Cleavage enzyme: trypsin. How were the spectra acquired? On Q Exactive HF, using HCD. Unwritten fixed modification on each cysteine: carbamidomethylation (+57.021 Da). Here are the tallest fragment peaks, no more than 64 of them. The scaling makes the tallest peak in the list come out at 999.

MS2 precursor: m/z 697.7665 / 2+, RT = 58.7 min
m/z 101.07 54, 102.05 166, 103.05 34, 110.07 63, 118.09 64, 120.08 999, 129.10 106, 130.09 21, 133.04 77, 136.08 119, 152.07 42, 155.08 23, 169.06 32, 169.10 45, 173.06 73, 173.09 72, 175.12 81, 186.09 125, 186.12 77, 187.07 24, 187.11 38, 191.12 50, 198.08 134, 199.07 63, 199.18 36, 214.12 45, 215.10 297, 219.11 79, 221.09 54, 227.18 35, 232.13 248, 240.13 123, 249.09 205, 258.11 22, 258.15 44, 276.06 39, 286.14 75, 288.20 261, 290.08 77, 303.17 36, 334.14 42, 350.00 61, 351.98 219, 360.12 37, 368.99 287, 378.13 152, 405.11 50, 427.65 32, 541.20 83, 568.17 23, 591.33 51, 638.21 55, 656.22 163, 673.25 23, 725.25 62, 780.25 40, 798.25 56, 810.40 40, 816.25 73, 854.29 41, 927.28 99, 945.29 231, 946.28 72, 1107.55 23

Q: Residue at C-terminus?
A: Residue: valine (V).

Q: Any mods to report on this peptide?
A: Yes. To be listed: oxidation on M1.

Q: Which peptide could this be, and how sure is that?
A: M(ox)TEYDCEFANV
Reliability: very strong, 99%

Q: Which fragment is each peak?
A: 120.08 Imm-F | 215.10 y2-NH3 | 232.13 y2 | 945.29 b7 | 249.09 b2 | 102.05 Imm-E | 656.22 b5 | 378.13 b3 | 186.09 int. AN | 136.08 Imm-Y | 927.28 b7-H2O | 541.20 b4 | 219.11 int. FA | 290.08 int. CE | 133.04 Imm-C(cam) | 286.14 y3-NH3 | 816.25 b6 | 118.09 y1 | 798.25 b6-H2O | 638.21 b5-H2O | 221.09 a2 | 191.12 int. FA-CO | 405.11 int. DCE | 214.12 y2-H2O | 276.06 int. DC | 360.12 b3-H2O | 303.17 y3 | 568.17 int. EYDC